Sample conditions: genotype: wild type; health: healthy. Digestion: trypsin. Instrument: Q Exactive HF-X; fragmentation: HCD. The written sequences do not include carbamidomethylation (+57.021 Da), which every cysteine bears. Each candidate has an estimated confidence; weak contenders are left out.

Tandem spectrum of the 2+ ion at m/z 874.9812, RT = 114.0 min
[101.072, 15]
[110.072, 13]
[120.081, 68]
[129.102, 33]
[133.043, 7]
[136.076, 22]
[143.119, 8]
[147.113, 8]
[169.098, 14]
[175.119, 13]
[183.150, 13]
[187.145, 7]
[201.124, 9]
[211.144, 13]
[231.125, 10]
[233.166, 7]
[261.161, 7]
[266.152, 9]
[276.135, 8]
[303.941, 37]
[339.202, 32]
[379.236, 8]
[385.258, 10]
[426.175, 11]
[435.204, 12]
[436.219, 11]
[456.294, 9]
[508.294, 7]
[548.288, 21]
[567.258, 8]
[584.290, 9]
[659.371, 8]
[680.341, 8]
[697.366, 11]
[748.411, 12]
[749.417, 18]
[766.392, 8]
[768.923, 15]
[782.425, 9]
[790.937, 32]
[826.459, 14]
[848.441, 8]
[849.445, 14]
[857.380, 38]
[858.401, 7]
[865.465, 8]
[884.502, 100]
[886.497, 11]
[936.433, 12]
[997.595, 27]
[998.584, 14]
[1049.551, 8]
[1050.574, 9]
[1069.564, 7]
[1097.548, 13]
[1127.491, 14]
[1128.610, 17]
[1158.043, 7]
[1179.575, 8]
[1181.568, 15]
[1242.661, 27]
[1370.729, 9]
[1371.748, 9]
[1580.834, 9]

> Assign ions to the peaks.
[(101.072, "Imm-Q"), (169.098, "b2"), (175.119, "y1"), (266.152, "b3"), (339.202, "internal-PLQ"), (379.236, "b4"), (385.258, "y3"), (456.294, "y4"), (584.290, "internal-PLQNM"), (782.425, "y14-NH3(2+)"), (790.937, "y14(2+)"), (826.459, "y15(2+)"), (848.441, "b8-NH3"), (865.465, "b8"), (884.502, "y8"), (997.595, "y9"), (1049.551, "b10"), (1242.661, "y11"), (1370.729, "y12")]

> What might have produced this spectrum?
PAPLQNMLPSLMAPLR (confident)

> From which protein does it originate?
Collagen alpha-3(VI) chain (Col6a3, E9PWQ3), residues 609 to 624.

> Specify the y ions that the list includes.
y1, y3, y4, y8, y9, y11, y12, y14 and y15.

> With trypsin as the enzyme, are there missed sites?
No site was missed.

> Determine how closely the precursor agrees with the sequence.
Compared with the calculated m/z (874.9811), the error amounts to +0.1 ppm.